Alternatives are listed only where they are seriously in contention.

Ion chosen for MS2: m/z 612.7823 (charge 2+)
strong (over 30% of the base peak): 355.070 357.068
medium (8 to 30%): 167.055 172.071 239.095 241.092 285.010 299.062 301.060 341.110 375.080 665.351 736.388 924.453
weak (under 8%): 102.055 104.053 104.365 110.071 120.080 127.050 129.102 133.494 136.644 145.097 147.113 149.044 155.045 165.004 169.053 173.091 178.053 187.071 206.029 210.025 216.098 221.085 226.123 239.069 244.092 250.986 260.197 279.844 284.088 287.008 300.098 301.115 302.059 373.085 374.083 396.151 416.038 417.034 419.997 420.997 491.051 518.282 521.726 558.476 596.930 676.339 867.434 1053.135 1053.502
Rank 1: GNEGMAFEELK
Confidence: 99%
Mods: none | Monoisotopic mass: 1223.5492 Da | Precursor error: +0.7 ppm | Share of listed intensity explained: 25% | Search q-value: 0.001 | Neutral mass: 1223.550 Da | Order not shown by the fragments: G1-N2
Matched peaks: 102.055: imm(E) | 104.053: imm(M) | 120.080: imm(F) | 129.102: y1-H2O | 147.113: y1 | 155.045: b2-NH3 | 172.071: b2 | 260.197: y2 | 284.088: b3-NH3 | 301.115: b3 | 341.110: b4-NH3 | 518.282: y4 | 665.351: y5 | 736.388: y6 | 867.434: y7 | 924.453: y8 | 1053.502: y9

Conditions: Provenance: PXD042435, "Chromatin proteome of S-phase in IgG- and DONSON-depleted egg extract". The sample is from Xenopus laevis. Conditions of this sample: material: egg extract replicating chromatin; fraction: band 10. Enzyme used for proteolysis: trypsin. Acquisition instrument: Orbitrap Fusion Lumos.